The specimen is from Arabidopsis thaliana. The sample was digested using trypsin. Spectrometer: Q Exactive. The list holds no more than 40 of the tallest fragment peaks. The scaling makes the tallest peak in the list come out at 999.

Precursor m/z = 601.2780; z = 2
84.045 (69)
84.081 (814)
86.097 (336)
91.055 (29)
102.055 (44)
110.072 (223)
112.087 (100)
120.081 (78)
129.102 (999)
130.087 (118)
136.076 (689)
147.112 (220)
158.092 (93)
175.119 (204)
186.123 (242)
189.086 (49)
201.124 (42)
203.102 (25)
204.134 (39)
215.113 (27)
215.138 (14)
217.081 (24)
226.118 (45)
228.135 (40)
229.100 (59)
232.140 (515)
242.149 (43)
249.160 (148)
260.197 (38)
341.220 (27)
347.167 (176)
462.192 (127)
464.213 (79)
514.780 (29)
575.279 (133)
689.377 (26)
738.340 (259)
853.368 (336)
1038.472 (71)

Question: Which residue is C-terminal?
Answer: R, arginine.

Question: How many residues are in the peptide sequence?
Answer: Number of residues: 10.

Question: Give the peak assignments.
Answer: y1 (175.12), y2 (232.14), y3 (347.17), y4 (462.19), y5 (575.28), y6 (738.34), y7 (853.37), b4 (464.21), y1-NH3 (158.09), y2-NH3 (215.11), int. GK (186.12), Imm-K-NH3 (84.08), Imm-L/I (86.10), Imm-R-NH3 (112.09), Imm-Y (136.08)

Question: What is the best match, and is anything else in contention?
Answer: YGKDYIDDGR
ID confidence: 99%

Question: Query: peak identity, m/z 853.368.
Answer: The peak at m/z 853.368 is assigned to y7, which represents the last 7 residues (DYIDDGR), charge 1+.

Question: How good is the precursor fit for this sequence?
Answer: Calculated m/z 601.2778 implies an error of +0.3 ppm.

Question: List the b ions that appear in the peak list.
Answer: b4.